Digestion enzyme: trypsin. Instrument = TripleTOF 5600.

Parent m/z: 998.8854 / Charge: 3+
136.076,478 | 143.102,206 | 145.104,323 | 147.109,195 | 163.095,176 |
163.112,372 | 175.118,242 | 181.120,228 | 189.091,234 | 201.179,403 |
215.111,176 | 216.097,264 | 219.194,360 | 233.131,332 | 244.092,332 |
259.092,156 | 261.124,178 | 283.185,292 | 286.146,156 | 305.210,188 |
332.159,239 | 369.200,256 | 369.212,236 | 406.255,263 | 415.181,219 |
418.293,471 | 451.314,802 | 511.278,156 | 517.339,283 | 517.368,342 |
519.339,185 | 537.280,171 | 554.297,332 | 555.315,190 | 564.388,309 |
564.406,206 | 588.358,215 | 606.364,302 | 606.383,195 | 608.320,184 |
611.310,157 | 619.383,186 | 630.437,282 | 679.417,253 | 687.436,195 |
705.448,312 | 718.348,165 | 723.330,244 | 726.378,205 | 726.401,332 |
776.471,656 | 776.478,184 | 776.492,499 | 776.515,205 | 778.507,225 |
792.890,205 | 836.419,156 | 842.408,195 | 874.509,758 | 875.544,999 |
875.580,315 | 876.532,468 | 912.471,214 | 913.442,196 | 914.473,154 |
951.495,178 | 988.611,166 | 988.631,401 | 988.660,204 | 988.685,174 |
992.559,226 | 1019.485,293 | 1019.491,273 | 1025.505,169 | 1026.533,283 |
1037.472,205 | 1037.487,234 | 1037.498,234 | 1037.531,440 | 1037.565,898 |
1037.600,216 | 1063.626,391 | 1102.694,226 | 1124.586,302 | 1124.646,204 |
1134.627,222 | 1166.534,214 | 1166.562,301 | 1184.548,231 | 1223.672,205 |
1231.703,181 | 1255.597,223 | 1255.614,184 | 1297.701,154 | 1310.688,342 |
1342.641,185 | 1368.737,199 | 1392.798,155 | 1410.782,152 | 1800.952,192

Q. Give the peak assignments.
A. 451.314 is y1, 564.406 is y2, 679.417 is y3, 778.507 is y4, 1063.626 is y7, 406.255 is b1, 519.339 is b2, 606.383 is b3, 705.448 is b4, 776.478 is b5, 875.544 is b6, 988.631 is b7, 1102.694 is b8, 1231.703 is b9, 588.358 is b3-H2O, 687.436 is b4-H2O, 1800.952 is b15-H2O, 305.210 is intact tag

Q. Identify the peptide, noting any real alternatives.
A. [+304.2054]-TLSVAVINESGDINTIADVVDLK[+304.2054]
Match probability: 0.99

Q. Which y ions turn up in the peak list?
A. y1, y2, y3, y4 and y7.